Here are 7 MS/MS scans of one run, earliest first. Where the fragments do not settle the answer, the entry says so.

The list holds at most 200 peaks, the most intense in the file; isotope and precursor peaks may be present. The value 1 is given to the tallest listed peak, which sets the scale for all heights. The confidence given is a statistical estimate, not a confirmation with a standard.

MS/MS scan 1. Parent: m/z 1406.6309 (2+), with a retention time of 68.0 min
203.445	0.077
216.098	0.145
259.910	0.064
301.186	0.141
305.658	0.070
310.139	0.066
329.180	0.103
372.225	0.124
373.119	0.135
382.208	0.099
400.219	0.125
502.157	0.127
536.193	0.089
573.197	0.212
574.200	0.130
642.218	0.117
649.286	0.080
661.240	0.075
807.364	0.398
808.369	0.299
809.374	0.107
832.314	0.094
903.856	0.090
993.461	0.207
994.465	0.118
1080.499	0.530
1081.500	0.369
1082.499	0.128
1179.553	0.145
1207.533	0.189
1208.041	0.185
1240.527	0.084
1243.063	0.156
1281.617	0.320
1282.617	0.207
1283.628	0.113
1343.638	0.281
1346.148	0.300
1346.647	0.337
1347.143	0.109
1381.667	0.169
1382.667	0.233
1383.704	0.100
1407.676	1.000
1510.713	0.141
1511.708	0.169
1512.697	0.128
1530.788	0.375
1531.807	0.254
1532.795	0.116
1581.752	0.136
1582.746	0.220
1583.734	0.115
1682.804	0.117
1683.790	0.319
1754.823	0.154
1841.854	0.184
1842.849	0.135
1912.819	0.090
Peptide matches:
  SAGLAPDC[Carbamidomethyl]EASATAETTVSSVGTC[Carbamidomethyl]E[Methyl]AAGK [long shot]
Fragment ions: 649.286 y6 | 807.364 y8 | 993.461 y10 | 1080.499 y11 | 1179.553 y12 | 1381.667 y14 | 1510.713 y15 | 1581.752 y16 | 1682.804 y17 | 216.098 b3 | 329.180 b4 | 400.219 b5 | 382.208 b5-H2O | 301.186 a4 | 372.225 a5 | 373.119 int PDC[Carbamidomethyl] | 502.157 int PDC[Carbamidomethyl]E | 573.197 int PDC[Carbamidomethyl]EA | 574.200 int PDC[Carbamidomethyl]EA isotope | 808.369 y8 isotope | 809.374 y8 2nd isotope | 994.465 y10 isotope | 1081.500 y11 isotope | 1082.499 y11 2nd isotope | 1382.667 y14 isotope | 1511.708 y15 isotope | 1582.746 y16 isotope

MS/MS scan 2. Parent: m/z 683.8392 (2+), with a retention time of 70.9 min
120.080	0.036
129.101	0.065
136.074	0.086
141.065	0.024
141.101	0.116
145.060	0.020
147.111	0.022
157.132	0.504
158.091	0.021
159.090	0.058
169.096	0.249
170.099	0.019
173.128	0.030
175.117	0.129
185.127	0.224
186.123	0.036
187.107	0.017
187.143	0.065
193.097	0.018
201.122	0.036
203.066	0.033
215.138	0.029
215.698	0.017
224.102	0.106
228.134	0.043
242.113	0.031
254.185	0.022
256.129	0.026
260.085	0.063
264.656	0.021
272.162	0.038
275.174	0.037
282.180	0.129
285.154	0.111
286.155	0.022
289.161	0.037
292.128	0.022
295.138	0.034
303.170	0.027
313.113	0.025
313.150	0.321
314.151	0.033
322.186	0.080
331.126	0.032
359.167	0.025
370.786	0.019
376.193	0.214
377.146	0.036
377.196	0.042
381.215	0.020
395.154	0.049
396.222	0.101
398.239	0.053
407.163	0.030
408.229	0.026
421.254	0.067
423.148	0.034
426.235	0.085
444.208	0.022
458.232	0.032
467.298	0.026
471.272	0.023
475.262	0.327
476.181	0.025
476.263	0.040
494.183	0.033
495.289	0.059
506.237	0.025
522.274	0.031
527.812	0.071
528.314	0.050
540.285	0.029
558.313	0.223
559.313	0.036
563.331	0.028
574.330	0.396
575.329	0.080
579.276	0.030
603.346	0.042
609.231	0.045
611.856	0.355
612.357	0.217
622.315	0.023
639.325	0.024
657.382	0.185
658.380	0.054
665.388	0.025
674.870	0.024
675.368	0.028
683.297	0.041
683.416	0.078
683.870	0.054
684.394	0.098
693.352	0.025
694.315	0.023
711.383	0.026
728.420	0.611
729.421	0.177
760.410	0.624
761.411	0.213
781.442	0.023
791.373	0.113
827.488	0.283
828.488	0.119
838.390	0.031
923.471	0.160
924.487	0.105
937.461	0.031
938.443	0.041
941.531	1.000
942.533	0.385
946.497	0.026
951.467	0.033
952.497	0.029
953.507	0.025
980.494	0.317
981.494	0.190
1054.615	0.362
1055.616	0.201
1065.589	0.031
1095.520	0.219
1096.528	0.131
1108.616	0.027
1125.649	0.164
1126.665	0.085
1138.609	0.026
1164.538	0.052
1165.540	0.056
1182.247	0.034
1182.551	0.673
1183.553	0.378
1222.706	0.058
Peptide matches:
  ALSDGYWVVSNR [near certain]
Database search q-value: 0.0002; Cleavage: one end was not made by the enzyme; Stretches of unproven order: A1-L2
Fragment ions: 175.117 y1 | 289.161 y2 | 376.193 y3 | 475.262 y4 | 574.330 y5 | 760.410 y6 | 923.471 y7 | 980.494 y8 | 1095.520 y9 | 1182.551 y10 | 185.127 b2 | 272.162 b3 | 444.208 b5 | 158.091 y1-NH3 | 359.167 y3-NH3 | 458.232 y4-NH3 | 1164.538 y10-H2O | 157.132 a2 | 260.085 int SDG | 423.148 int SDGY | 506.237 int GYWV | 136.074 immonium Y | 159.090 immonium W | 377.196 y3 isotope | 476.263 y4 isotope | 575.329 y5 isotope | 761.411 y6 isotope | 981.494 y8 isotope | 1096.528 y9 isotope | 1165.540 y10-H2O isotope | 1183.553 y10 isotope

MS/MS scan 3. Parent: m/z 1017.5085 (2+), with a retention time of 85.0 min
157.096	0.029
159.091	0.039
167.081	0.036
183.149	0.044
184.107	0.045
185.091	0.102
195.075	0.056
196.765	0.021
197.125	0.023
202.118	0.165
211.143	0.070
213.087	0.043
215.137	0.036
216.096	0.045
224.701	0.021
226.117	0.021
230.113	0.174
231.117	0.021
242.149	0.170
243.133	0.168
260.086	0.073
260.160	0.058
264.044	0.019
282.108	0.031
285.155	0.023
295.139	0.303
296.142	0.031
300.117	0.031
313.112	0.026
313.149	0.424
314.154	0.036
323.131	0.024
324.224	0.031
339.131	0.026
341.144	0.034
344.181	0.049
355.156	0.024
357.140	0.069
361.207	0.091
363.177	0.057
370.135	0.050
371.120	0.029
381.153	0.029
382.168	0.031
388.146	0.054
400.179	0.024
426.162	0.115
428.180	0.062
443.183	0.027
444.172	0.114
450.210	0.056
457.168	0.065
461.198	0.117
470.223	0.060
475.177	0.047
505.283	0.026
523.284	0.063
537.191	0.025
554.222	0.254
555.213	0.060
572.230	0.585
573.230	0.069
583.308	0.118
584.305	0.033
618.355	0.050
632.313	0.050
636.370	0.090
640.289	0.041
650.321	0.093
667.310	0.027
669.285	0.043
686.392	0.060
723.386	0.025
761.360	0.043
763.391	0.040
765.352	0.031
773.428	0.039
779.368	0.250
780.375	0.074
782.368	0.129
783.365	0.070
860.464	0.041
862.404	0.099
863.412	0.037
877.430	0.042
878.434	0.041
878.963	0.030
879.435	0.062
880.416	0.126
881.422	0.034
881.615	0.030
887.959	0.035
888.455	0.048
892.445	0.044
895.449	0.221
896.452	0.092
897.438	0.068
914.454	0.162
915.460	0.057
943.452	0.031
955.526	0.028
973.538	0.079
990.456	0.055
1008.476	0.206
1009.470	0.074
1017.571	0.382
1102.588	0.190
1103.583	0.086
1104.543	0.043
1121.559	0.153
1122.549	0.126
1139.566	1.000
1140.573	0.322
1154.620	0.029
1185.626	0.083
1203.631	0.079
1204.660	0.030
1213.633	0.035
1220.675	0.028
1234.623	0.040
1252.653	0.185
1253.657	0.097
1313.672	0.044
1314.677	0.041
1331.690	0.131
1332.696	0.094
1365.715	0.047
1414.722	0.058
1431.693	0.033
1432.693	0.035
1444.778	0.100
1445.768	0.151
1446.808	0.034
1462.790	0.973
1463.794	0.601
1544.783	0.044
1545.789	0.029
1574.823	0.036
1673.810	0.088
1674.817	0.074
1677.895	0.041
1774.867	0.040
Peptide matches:
  SGDPSQPLLPQHSSLETQL [near certain]
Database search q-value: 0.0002; Cleavage: one end was not made by the enzyme; Stretches of unproven order: S1-D3, P10-Q11, H12-S14, Q18-L19
Fragment ions: 260.160 y2 | 361.207 y3 | 914.454 y8 | 1139.566 y10 | 1252.653 y11 | 1462.790 y13 | 1677.895 y15 | 887.959 y16++ | 260.086 b3 | 357.140 b4 | 444.172 b5 | 572.230 b6 | 669.285 b7 | 782.368 b8 | 895.449 b9 | 1431.693 b14 | 1544.783 b15 | 1673.810 b16 | 1774.867 b17 | 242.149 y2-H2O | 243.133 y2-NH3 | 344.181 y3-NH3 | 897.438 y8-NH3 | 1121.559 y10-H2O | 1444.778 y13-H2O | 1445.768 y13-NH3 | 723.386 y13-NH3++ | 878.963 y16-H2O++ | 339.131 b4-H2O | 426.162 b5-H2O | 554.222 b6-H2O | 877.430 b9-H2O | 943.452 b18-NH3++ | 157.096 int PS-CO | 167.081 int PS-H2O | 183.149 int PL-CO | 185.091 int PS | 202.118 int TQ-CO | 211.143 int PL | 213.087 int DP | 216.096 int SQ | 226.117 int QP | 230.113 int TQ | 282.108 int DPS-H2O | 295.139 int PSQ-H2O | 300.117 int DPS | 313.149 int PSQ | 363.177 int PQH | 428.180 int DPSQ | 450.210 int PQHS | 523.284 int PSQPL | 636.370 int PSQPLL | 650.321 int PQHSSL | 686.392 int PLLPQH | 231.117 int TQ isotope | 296.142 int PSQ-H2O isotope | 314.154 int PSQ isotope | 573.230 b6 isotope | 783.365 b8 isotope | 878.434 b9-H2O isotope | 888.455 y16++ isotope | 896.452 b9 isotope | 915.460 y8 isotope | 1140.573 y10 isotope | 1253.657 y11 isotope | 1432.693 b14 isotope | 1463.794 y13 isotope | 1545.789 b15 isotope | 1674.817 b16 isotope

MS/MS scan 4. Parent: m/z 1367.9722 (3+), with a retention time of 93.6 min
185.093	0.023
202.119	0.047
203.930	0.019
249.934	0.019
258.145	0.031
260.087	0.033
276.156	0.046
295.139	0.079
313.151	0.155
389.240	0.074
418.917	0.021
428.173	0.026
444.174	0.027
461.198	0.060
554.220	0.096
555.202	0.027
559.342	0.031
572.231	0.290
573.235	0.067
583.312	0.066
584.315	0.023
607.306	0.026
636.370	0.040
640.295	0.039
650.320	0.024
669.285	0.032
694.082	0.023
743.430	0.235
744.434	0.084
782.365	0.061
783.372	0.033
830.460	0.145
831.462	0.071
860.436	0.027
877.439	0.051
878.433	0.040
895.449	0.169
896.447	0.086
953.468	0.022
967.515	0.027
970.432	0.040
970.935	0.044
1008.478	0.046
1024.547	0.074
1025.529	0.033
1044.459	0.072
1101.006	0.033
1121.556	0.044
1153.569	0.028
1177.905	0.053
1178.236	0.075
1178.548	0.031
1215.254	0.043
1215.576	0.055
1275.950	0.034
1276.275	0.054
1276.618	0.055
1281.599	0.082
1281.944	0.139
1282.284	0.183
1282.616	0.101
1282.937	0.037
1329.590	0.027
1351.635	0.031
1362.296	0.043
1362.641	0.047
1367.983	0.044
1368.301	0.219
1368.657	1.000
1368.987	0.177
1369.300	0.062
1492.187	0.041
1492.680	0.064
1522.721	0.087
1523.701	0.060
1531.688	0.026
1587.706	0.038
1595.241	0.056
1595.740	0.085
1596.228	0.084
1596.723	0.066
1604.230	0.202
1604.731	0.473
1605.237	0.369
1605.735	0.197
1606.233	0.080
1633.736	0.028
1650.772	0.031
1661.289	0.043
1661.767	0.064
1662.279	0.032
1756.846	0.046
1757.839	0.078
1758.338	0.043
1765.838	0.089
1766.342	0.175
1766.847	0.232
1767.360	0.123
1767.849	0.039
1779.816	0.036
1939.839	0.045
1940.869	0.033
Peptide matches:
  SGDPSQPLLPQHSSLETQLFC[Carbamidomethyl]EQGD[Dehydrated]GGTEGHSPSGILEK [long shot]
  SGDPSQPLLPQHSSLETQLFC[Carbamidomethyl]EQGDGGT[Dehydrated]EGHSPSGILEK [long shot]
Fragment ions for the first candidate: 276.156 y2 | 389.240 y3 | 559.342 y5 | 743.430 y7 | 830.460 y8 | 967.515 y9 | 1024.547 y10 | 1153.569 y11 | 1522.721 y16 | 1650.772 y17 | 1779.816 y18 | 1939.839 y19 | 970.432 y19++ | 1604.230 y30++ | 1765.838 y33++ | 260.087 b3 | 444.174 b5 | 572.231 b6 | 669.285 b7 | 782.365 b8 | 895.449 b9 | 258.145 y2-H2O | 1351.635 y14-NH3 | 1633.736 y17-NH3 | 1595.241 y30-H2O++ | 554.220 b6-H2O | 555.202 b6-NH3 | 877.439 b9-H2O | 1756.846 b17-H2O | 1757.839 b17-NH3 | 1281.599 b23-H2O++ | 1362.296 precursor-NH3+++ | 1367.983 precursor+++ | 185.093 int PS | 295.139 int PSQ-H2O | 313.151 int PSQ | 636.370 int PSQPLL | 573.235 b6 isotope | 744.434 y7 isotope | 783.372 b8 isotope | 831.462 y8 isotope | 896.447 b9 isotope | 970.935 y19++ isotope | 1362.641 precursor-NH3+++ isotope | 1595.740 y30-H2O++ isotope | 1604.731 y30++ isotope | 1605.237 y30++ 2nd isotope | 1605.735 y30++ 3rd isotope | 1766.342 y33++ isotope | 1766.847 y33++ 2nd isotope | 1767.360 y33++ 3rd isotope

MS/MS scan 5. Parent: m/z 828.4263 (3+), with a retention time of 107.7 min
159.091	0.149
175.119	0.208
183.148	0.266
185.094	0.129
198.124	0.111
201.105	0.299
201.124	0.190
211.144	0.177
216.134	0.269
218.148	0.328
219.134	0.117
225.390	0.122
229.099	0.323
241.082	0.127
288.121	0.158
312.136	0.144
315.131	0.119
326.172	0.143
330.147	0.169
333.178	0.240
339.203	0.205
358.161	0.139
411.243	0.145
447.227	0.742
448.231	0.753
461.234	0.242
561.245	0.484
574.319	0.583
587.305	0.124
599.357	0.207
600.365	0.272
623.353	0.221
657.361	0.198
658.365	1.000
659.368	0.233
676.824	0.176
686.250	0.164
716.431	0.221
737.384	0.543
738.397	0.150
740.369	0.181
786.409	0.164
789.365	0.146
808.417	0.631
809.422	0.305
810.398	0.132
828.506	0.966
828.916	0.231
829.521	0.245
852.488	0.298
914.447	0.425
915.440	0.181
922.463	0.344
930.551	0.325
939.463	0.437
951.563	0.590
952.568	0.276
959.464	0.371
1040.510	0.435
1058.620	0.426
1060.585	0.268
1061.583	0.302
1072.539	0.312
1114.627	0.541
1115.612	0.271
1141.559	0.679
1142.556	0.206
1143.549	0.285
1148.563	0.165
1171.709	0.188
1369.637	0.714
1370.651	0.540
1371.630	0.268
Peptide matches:
  SKLPLQANVYPMTTMAYIQDAK [near certain]
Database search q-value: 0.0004; Cleavage: one end was not made by the enzyme; Stretches of unproven order: S1-K2, L3-N8, P11-M12, A21-K22
Fragment ions: 218.148 y2 | 333.178 y3 | 461.234 y4 | 574.319 y5 | 737.384 y6 | 808.417 y7 | 939.463 y8 | 1040.510 y9 | 1141.559 y10 | 1369.637 y12 | 216.134 b2 | 852.488 b8 | 951.563 b9 | 1114.627 b10 | 201.124 y2-NH3 | 676.824 y12-NH3++ | 198.124 b2-H2O | 312.136 int PMT-H2O | 315.131 int QDA | 330.147 int PMT | 339.203 int PLQ | 623.353 int PLQANV | 809.422 y7 isotope | 952.568 b9 isotope | 1142.556 y10 isotope | 1143.549 y10 2nd isotope | 1370.651 y12 isotope

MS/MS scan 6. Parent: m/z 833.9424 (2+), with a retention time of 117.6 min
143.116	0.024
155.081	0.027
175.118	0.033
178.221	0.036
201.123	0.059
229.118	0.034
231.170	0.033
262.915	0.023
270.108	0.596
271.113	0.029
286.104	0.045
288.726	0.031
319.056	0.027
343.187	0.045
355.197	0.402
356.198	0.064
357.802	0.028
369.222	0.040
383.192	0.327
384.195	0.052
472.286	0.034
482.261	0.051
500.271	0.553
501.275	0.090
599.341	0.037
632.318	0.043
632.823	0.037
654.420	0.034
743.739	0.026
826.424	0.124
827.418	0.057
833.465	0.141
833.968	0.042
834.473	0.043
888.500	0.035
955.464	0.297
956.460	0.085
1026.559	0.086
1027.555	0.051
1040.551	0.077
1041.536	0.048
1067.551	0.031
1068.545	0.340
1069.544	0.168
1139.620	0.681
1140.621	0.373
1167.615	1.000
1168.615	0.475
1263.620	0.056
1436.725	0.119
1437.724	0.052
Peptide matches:
  WRPIASDEIVPGDIV [very likely]
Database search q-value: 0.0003; Cleavage: one end was not made by the enzyme; Stretches of unproven order: W1-R2, P3-D7, P11-D13, I14-V15
Fragment ions: 231.170 y2 | 500.271 y5 | 599.341 y6 | 343.187 b2 | 826.424 b7 | 955.464 b8 | 1068.545 b9 | 1167.615 b10 | 1436.725 b13 | 482.261 y5-H2O | 1040.551 a9 | 1139.620 a10 | 155.081 int PG | 201.123 int DI-CO | 229.118 int DI | 270.108 int PGD | 383.192 int PGDI | 271.113 int PGD isotope | 384.195 int PGDI isotope | 501.275 y5 isotope | 956.460 b8 isotope | 1069.544 b9 isotope | 1140.621 a10 isotope | 1168.615 b10 isotope | 1437.724 b13 isotope

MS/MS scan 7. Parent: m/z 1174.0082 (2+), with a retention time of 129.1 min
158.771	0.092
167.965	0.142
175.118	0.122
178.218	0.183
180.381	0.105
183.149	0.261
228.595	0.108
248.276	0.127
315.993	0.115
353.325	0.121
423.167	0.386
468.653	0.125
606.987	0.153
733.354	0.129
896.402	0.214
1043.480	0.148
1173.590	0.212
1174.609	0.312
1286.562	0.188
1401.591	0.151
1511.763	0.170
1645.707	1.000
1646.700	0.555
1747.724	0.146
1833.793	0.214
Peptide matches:
  GMDPLSTPFDNEFYNGLC[Carbamidomethyl]NR [very likely]
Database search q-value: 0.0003; Cleavage: one end was not made by the enzyme; Stretches of unproven order: G1-L5, S6-T7, P8-F9, N11-E12, N15-N19
Fragment ions: 175.118 y1 | 733.354 y6 | 896.402 y7 | 1043.480 y8 | 1286.562 y10 | 1401.591 y11 | 1645.707 y13 | 1833.793 y15 | 1646.700 y13 isotope

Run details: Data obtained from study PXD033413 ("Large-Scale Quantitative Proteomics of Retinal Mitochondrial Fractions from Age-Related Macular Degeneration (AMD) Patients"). Organism of origin: Homo sapiens. The sample: material: retinal pigment epithelium, organelle-enriched fraction; clinical group: early AMD (Minnesota Grading System stage 2). Peptides were generated by digestion with trypsin. The experiment used Orbitrap Fusion Lumos as its mass spectrometer.